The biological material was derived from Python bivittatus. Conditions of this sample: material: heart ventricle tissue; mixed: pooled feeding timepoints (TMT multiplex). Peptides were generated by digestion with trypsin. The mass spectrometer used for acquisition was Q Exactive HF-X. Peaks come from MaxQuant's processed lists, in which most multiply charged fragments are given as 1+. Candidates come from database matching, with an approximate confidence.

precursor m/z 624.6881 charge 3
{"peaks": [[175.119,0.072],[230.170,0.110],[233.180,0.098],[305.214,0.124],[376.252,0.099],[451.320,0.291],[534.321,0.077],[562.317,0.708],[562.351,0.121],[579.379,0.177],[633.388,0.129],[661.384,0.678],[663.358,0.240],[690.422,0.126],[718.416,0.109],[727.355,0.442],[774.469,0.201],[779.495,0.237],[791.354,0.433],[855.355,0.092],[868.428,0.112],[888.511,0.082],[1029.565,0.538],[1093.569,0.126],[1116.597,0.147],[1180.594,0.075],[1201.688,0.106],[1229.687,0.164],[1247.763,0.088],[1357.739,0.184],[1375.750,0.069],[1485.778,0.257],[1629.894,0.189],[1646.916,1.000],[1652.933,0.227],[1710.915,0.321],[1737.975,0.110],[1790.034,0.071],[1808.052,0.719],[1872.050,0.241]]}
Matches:
  (+304.21)-RQEM(+15.99)LDSLQK(+304.21) (probable)
Modified residues: a TMTpro tag on the N-terminus, oxidation on M4 and a TMTpro tag on K10; Theoretical neutral mass: 1871.0432 Da; Error: -0.4 ppm; Order not shown by the fragments: R1-E3, M4-D6
Assigned peaks: whole tag (305.214); y1 (451.320); y2-NH3 (562.351); y2 (579.379); a3 (690.422); b3 (718.416); y4 (779.495); b6-CH4SO (1029.565); b6 (1093.569); b7-CH4SO (1116.597); b7 (1180.594); b8-CH4SO (1229.687); b9-CH4SO (1357.739); p (1872.050)